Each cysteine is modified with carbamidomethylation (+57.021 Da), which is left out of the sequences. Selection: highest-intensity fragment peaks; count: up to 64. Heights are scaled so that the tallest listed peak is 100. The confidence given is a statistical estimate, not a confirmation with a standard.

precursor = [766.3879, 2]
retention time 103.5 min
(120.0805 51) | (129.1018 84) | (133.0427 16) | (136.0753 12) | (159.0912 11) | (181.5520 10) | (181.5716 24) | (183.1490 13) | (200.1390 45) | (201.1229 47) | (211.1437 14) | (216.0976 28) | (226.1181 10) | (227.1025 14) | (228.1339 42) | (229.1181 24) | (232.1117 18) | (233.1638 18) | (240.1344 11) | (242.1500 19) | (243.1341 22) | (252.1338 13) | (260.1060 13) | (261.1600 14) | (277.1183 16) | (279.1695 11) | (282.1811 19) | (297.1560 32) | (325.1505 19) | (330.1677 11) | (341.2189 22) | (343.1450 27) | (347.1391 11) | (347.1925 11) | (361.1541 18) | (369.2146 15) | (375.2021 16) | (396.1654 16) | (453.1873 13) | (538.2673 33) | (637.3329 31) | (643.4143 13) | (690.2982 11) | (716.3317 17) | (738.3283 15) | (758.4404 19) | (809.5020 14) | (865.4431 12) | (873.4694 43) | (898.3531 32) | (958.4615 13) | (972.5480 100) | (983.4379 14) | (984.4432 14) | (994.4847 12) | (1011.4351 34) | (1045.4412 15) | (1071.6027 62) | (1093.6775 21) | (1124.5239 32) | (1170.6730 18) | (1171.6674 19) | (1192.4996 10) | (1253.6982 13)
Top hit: NLLEMDIEQVSQL
Probability: 90%
PTMs: none; Elemental formula: C65H110N16O24S; Explained intensity: 14%; Cleavages seen: 5 of 12; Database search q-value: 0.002; Source protein: Endophilin-A1 (SH3GL2, Q99962); Protein's organism: Homo sapiens; Neutral mass: 1530.761 Da; Stretches of unproven order: N1-L2, E4-D6, I7-E8, Q9-V10, S11-L13
Marked peaks: a2 = 200.1390, b2 = 228.1339, y2-NH3 = 243.1341, b3 = 341.2189, y2-H2O = 242.1500, b6 = 716.3317, b8 = 958.4615, y3 = 347.1925, y3-NH3 = 330.1677

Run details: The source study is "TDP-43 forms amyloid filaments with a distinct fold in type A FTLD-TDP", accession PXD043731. The sample comes from Homo sapiens. The digest was prepared with chymotrypsin. Run on Orbitrap Eclipse, fragmented with HCD.